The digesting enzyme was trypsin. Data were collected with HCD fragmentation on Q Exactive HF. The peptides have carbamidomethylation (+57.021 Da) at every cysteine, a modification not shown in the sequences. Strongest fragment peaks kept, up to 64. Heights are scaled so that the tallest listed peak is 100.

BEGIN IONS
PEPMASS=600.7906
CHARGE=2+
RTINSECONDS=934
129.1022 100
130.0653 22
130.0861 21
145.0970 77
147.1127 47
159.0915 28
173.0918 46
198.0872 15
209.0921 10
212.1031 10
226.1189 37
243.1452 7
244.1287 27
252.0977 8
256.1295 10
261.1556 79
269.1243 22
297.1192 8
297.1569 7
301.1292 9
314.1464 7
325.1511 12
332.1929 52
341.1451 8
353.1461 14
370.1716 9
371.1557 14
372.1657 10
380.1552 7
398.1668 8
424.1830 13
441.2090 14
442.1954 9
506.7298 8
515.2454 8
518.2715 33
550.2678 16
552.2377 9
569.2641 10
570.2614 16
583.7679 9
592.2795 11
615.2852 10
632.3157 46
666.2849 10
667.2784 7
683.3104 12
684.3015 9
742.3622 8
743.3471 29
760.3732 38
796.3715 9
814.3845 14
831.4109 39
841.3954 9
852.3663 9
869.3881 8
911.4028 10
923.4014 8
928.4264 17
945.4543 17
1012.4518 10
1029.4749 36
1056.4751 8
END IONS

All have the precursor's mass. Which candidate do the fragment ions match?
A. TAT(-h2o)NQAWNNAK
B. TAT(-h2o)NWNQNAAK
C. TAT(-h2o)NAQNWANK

TAT(-h2o)NAQNWANK (C). For the b and y ions, the match counts are 11 for A, 7 for B and 16 for C.

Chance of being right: 90%
Marked peaks: {"y1-H2O": 129.1022, "y1-NH3": 130.0861, "a2": 145.0970, "y1": 147.1127, "imm(W)": 159.0915, "b2": 173.0918, "int(T(-h2o)N)": 198.0872, "y2-H2O": 243.1452, "y2-NH3": 244.1287, "b3": 256.1295, "y2": 261.1556, "int(AT(-h2o)N)": 269.1243, "int(NW)": 301.1292, "int(NAQ)": 314.1464, "y3": 332.1929, "b4-NH3": 353.1461, "b4": 370.1716, "int(NWA)": 372.1657, "b5-NH3": 424.1830, "b5": 441.2090, "y4": 518.2715, "y10^2": 550.2678, "b6-NH3": 552.2377, "b6": 569.2641, "precursor-NH3^2": 592.2795, "y5-NH3": 615.2852, "y5": 632.3157, "b7-NH3": 666.2849, "b7": 683.3104, "y6-NH3": 743.3471, "y6": 760.3732, "y7-NH3": 814.3845, "y7": 831.4109, "a8": 841.3954, "b8-NH3": 852.3663, "b8": 869.3881, "b9-NH3": 923.4014, "y8-NH3": 928.4264, "y8": 945.4543}